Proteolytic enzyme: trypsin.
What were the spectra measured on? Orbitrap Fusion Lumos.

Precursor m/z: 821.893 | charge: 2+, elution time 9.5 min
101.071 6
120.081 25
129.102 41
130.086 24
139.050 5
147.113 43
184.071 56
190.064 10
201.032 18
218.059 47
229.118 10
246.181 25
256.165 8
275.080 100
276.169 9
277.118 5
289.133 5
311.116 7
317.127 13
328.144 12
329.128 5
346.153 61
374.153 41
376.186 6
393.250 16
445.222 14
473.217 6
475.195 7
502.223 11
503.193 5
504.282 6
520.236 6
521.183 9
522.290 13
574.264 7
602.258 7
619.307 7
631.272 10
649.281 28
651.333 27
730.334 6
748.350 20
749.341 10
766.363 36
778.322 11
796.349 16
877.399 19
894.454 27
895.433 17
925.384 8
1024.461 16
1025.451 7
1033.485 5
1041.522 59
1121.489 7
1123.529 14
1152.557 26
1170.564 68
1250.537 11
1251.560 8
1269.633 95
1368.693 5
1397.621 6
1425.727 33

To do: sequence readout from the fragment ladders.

The precursor is at m/z 821.893, its charge is 2+, and its neutral mass is 1641.771 Da.

y series, read from the C-terminus, beginning at water plus a proton (19.018):
y1 147.113: +128.095 = K
y2 246.181: +99.068 = V
y3 393.250: +147.069 = F
y4 522.290: +129.040 = E
y5 651.333: +129.043 = E
y6 766.363: +115.030 = D
y7 894.454: +128.091 = K
y8 1041.522: +147.068 = F
y9 1170.564: +129.042 = E
y10 1269.633: +99.069 = V
y11 1368.693: +99.060 = V
y12 1425.727: +57.034 = G
Remaining mass between the last y ion and MH+: 217.05 = a gap that fits C(+57.02) + G (order open)

b series, read from the N-terminus, beginning at a proton (1.007):
b2 218.059: +217.052 = a gap that fits C(+57.02) + G (order open)
b3 275.080: +57.021 = G
b4 374.153: +99.073 = V
b5 473.217: +99.064 = V
b6 602.258: +129.041 = E
b ion 1121.489: +519.231 = a gap of unknown composition
b ion 1250.537: +129.048 = E
Subtracting water and the last b ion from MH+: 374.23 = a gap of unknown composition

The steps fix [217.052 Da]GVVEFKDEEFVK, where a mass stands for residues that they leave open.

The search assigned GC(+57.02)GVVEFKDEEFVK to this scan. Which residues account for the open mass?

217.052: GC(+57.02), 217.052 by calculation
Calculated mass 1641.771 Da; observed 1641.771 Da.

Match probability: 99%
Fragment assignments:
mz,ion
120.081,immonium F
129.102,y(1)-H2O
130.086,y(1)-NH3
147.113,y(1)
190.064,a(2)
218.059,b(2)
229.118,int VE
246.181,y(2)
256.165,int GVV
275.080,b(3)
276.169,int FK
277.118,int EF
317.127,int C(+57.02)GV
346.153,a(4)
374.153,b(4)
376.186,int VEF
393.250,y(3)
445.222,a(5)
473.217,b(5)
504.282,y(4)-H2O
520.236,int EFKD
521.183,int DEEF
522.290,y(4)
574.264,a(6)
602.258,b(6)
651.333,y(5)
748.350,y(6)-H2O
766.363,y(6)
894.454,y(7)
1041.522,y(8)
1121.489,b(10)
1152.557,y(9)-H2O
1170.564,y(9)
1250.537,b(11)
1269.633,y(10)
1368.693,y(11)
1425.727,y(12)